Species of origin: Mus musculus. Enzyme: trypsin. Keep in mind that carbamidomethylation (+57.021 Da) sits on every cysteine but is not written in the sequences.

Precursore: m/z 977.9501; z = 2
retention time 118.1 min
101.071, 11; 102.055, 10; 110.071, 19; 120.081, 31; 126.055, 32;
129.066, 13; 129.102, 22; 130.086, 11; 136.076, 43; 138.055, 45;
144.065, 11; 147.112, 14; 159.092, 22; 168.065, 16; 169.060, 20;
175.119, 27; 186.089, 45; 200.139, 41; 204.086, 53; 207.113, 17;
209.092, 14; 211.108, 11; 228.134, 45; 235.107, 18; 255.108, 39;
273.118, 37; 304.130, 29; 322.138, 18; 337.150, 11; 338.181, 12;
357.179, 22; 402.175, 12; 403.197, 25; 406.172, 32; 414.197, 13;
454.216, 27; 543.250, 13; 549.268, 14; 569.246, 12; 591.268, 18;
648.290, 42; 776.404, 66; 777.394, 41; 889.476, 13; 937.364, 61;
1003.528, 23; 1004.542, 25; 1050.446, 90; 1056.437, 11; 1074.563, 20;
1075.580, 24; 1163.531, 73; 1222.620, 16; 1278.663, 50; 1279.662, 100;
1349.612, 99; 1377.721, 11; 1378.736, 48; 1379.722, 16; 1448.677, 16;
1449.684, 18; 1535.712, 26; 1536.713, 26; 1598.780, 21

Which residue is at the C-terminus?
K, that is, lysine.

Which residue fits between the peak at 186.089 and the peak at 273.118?
Measured gap 87.029 versus residue mass 87.032: a match to serine (S).

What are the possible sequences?
GQSFSVWIICEGHCFK
ID confidence: very strong

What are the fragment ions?
101.07  imm. Q
102.06  imm. E
110.07  imm. H
120.08  imm. F
129.10  y1-H2O
130.09  y1-NH3
147.11  y1
159.09  imm. W
169.06  b2-NH3
186.09  b2
255.11  b3-H2O
273.12  b3
304.13  SFS-H2O internal
322.14  SFS internal
402.18  b4-H2O
454.22  y3
591.27  y4
648.29  y5
937.36  y7
1050.45  y8
1163.53  y9
1349.61  y10
1448.68  y11
1449.68  y11 iso1
1535.71  y12
1536.71  y12 iso1

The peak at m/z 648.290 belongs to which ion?
m/z 648.290 is identified as y5, representing the last 5 residues (GHCFK), charge 1+.

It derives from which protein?
Galectin-9 (Lgals9, O08573), residues 301 to 316.

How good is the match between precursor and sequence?
Compared with the calculated m/z (977.9506), the error amounts to -0.5 ppm.

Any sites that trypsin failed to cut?
Zero.